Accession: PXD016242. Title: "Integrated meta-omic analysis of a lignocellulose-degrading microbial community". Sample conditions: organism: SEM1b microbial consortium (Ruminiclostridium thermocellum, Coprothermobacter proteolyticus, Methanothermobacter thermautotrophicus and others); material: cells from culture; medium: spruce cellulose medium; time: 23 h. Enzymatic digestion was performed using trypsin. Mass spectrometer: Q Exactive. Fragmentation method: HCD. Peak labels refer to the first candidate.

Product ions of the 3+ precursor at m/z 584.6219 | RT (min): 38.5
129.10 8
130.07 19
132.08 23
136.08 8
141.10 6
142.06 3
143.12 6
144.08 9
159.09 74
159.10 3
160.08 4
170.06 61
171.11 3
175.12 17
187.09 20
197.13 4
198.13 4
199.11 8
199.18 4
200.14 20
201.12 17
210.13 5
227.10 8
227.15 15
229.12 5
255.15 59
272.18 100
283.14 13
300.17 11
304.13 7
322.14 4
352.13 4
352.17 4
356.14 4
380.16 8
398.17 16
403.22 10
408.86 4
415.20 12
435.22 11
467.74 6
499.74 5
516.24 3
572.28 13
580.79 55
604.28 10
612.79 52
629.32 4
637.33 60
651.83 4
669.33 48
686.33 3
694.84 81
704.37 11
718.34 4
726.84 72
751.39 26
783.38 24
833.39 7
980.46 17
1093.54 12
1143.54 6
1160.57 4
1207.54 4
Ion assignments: 175.12 = y1 | 435.22 = y6^2+ | 499.74 = y7^2+ | 612.79 = y9^2+ | 669.33 = y10^2+ | 726.84 = y11^2+ | 783.38 = y12^2+ | 300.17 = b2 | 415.20 = b3 | 403.22 = y6-64^2+ | 980.46 = y7-18 | 467.74 = y7-64^2+ | 1160.57 = y9-64 | 1207.54 = y9-17 | 580.79 = y9-64^2+ | 604.28 = y9-17^2+ | 637.33 = y10-64^2+ | 694.84 = y11-64^2+ | 718.34 = y11-17^2+ | 751.39 = y12-64^2+ | 272.18 = a2 | 199.11 = int PE-28 | 201.12 = int ID-28 | 227.10 = int PE | 229.12 = int ID | 356.14 = int PEE | 136.08 = imm(Y) | 159.09 = imm(W)
Putative peptide: WIDIPEEVREM[+15.9949]YR 0.99
Share of listed intensity explained: 65%
From protein: Tryptophan synthase beta chain (trpB, A3DER4)
Species: Acetivibrio thermocellus
Observed mass: 1750.844 Da